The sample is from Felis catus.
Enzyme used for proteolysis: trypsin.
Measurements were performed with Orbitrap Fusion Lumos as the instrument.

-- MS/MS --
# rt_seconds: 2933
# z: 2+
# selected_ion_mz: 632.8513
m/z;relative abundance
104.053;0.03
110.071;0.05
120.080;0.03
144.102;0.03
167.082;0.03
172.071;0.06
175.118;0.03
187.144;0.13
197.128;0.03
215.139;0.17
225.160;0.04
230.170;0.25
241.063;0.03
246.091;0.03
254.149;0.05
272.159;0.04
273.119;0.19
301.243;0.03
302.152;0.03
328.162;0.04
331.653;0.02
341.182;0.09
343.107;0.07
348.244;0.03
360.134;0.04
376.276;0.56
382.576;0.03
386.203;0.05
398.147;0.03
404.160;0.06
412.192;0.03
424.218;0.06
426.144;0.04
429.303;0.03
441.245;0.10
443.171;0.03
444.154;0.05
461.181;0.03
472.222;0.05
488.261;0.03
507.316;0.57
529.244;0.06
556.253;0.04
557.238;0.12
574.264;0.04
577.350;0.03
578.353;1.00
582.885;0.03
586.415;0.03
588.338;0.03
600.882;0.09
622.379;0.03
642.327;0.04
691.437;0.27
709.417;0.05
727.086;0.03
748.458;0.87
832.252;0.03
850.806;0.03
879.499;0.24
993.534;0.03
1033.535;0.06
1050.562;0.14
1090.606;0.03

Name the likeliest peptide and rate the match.
ITGNMGLAMK(+229.16)
Estimated probability: 0.99

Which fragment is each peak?
104.05 immonium M | 172.07 int GN | 187.14 a2 | 197.13 b2-H2O | 215.14 b2 | 230.17 intact tag | 246.09 int NM | 254.15 b3-H2O | 272.16 b3 | 273.12 int TGN | 302.15 int MGL | 360.13 int GNMG | 376.28 y1 | 386.20 b4 | 404.16 int TGNM | 507.32 y2 | 556.25 b6-H2O | 557.24 b6-NH3 | 574.26 b6 | 578.35 y3 | 691.44 y4 | 748.46 y5 | 879.50 y6 | 993.53 y7 | 1033.54 y8-NH3 | 1050.56 y8